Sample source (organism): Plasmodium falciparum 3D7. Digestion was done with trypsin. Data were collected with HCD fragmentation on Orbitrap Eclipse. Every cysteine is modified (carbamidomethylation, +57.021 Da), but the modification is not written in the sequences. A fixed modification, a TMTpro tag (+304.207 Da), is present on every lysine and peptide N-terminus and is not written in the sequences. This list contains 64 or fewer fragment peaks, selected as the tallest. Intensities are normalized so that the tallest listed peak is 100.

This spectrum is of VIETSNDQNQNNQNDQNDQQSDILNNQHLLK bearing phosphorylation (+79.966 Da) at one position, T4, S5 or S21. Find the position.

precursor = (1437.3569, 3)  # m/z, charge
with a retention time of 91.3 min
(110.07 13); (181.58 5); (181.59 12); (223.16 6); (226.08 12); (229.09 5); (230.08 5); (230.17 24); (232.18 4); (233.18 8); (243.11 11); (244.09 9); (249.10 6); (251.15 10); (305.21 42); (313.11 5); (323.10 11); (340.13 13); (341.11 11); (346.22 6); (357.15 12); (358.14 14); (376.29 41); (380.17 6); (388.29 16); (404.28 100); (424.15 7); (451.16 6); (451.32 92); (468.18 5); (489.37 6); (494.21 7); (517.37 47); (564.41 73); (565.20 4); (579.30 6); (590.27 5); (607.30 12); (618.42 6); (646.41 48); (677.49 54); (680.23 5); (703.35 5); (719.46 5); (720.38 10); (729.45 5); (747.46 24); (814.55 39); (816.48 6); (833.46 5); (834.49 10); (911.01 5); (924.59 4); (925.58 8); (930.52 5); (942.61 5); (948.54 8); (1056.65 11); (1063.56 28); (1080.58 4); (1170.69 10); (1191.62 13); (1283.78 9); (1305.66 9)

Modification site S21, peptide VIETSNDQNQNNQNDQNDQQS[Phospho]DILNNQHLLK. The observation of b5 at 834.49, b7 at 1063.56 and b8 at 1191.62 is consistent with S21 and inconsistent with S5. When tested against b4 at 747.46, b7 at 1063.56 and b8 at 1191.62, the placement at S21 holds and the placement at T4 does not.

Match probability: 99%
Labelled peaks: y1 at 451.32, y2 at 564.41, y3 at 677.49, y4 at 814.55, y5 at 942.61, y6 at 1056.65, y7 at 1170.69, y8 at 1283.78, b1 at 404.28, b2 at 517.37, b3 at 646.41, b4 at 747.46, b5 at 834.49, b6 at 948.54, b7 at 1063.56, b8 at 1191.62, b9 at 1305.66, y5-17 at 925.58, b4-18 at 729.45, b5-18 at 816.48, b6-18 at 930.52, a1 at 376.29, a2 at 489.37, a3 at 618.42, a4 at 719.46, int(HL-28) at 223.16, int(NN) at 229.09, int(ND) at 230.08, int(QN) at 243.11, int(DQ) at 244.09, int(HL) at 251.15, int(NQN) at 357.15, int(NDQ) at 358.14, int(NQH) at 380.17, int(NNQH) at 494.21, imm. H at 110.07, whole tag at 305.21